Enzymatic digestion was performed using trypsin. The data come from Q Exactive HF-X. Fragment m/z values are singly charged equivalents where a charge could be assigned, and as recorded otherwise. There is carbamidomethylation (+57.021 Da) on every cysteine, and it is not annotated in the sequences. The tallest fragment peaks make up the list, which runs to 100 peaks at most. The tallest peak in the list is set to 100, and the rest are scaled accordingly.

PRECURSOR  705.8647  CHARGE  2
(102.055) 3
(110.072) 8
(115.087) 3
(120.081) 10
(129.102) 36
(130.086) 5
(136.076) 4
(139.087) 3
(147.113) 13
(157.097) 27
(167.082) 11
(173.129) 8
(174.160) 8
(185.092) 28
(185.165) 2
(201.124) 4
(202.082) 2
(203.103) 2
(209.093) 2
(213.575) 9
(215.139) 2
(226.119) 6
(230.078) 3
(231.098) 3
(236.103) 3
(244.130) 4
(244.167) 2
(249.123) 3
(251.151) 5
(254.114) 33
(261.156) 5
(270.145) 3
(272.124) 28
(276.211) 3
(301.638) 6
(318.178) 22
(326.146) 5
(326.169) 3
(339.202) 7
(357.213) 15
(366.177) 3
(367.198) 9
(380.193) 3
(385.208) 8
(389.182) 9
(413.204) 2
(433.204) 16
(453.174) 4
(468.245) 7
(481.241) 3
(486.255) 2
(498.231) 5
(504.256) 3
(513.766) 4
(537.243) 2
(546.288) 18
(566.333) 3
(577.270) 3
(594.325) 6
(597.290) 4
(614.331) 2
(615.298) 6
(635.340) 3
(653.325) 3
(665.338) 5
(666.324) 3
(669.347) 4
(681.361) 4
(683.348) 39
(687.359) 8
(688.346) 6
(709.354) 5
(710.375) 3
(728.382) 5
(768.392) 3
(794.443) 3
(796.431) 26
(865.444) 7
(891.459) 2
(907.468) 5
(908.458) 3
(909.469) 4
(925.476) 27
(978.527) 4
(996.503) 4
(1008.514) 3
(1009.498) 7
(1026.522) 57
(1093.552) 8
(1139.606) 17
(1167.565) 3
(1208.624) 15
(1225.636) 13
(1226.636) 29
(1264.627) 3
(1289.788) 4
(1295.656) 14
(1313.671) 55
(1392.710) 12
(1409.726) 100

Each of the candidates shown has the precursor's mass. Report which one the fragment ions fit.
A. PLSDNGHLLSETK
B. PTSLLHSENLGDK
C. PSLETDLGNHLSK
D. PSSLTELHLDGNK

D (PSSLTELHLDGNK). Matched b and y fragment ions: 4 for A, 5 for B, 5 for C and 23 for D.

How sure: 99%
Fragment assignments: 102.055 = imm E; 110.072 = imm H; 129.102 = y1-H2O; 130.086 = y1-NH3; 147.113 = y1; 157.097 = a2; 167.082 = b2-H2O; 173.129 = internal-SL-CO; 185.092 = b2; 201.124 = internal-SL; 203.103 = internal-TE-CO; 215.139 = internal-LT; 231.098 = internal-TE; 244.130 = a3; 251.151 = internal-LH; 254.114 = b3-H2O; 261.156 = y2; 272.124 = b3; 318.178 = y3; 357.213 = a4; 366.177 = internal-HLD; 367.198 = b4-H2O; 380.193 = internal-ELH; 385.208 = b4; 433.204 = y4; 468.245 = b5-H2O; 481.241 = internal-TELH; 486.255 = b5; 513.766 = y9 2+; 546.288 = y5; 597.290 = b6-H2O; 615.298 = b6; 665.338 = y6-H2O; 666.324 = y6-NH3; 683.348 = y6; 710.375 = b7-H2O; 728.382 = b7; 796.431 = y7; 865.444 = b8; 907.468 = y8-H2O; 925.476 = y8; 978.527 = b9; 1008.514 = y9-H2O; 1009.498 = y9-NH3; 1026.522 = y9; 1093.552 = b10; 1139.606 = y10; 1208.624 = y11-H2O; 1226.636 = y11; 1264.627 = b12; 1295.656 = y12-H2O; 1313.671 = y12